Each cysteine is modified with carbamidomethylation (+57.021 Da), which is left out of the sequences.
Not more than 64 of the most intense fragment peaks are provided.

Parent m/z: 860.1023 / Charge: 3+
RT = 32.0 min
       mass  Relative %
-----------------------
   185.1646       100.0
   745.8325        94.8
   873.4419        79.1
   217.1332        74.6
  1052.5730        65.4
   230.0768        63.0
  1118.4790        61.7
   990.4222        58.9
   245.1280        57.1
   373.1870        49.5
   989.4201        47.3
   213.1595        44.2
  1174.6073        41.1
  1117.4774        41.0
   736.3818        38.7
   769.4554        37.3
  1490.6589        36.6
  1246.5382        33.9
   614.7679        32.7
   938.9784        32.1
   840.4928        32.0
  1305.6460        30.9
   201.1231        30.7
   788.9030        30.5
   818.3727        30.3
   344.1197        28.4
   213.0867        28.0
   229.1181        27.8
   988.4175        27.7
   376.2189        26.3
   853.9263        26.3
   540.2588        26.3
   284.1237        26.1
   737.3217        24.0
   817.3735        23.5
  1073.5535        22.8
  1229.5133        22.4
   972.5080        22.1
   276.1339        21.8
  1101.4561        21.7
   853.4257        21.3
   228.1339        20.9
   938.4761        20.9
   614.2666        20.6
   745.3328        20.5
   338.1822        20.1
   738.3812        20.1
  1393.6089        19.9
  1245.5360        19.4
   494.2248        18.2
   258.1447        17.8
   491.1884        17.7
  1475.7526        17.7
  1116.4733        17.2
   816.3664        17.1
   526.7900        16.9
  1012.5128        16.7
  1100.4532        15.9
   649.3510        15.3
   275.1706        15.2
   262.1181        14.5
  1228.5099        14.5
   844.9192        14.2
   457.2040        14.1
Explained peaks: 275.1706: y2 +QK, 376.2189: y3 +T, 649.3510: y6 +TTA, 736.3818: y7 +S, 972.5080: y9 +VH, 1073.5535: y10 +T, 1174.6073: y11 +T, 1305.6460: y12 +M, 1475.7526: y14 +GL, 738.3812: y14(2+), 788.9030: y15(2+) +T, 853.4257: y16(2+) +E, 938.4761: y18(2+) +GI, 213.1595: b2 +VL, 873.4419: b8, 258.1447: y2-NH3, 844.9192: y16-NH3(2+), 185.1646: a2, 344.1197: internal-NDN, 457.2040: internal-LNDN, 491.1884: internal-NDNF, 853.9263: y16(2+) M+1, 938.9784: y18(2+) M+1
Candidate peptides:
#1 VLNDNFGIETGLMTTVHSTTATQK 99%
Modifications: none
Calculated monoisotopic mass: 2577.2745 Da
Matched intensity: 34%
Bonds covered: 13 of 23
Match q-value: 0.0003
Precursor neutral mass: 2577.285 Da
Probable co-eluting peptide: VEPFQQGDFEAMYR (2+), giving 229.1181: b2, 338.1822: y2, 540.2588: y4, 816.3664: y6, 988.4175: y8, 1116.4733: y9

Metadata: The proteins had been digested by trypsin. Peptides were fragmented with HCD and the spectra were recorded on Q Exactive.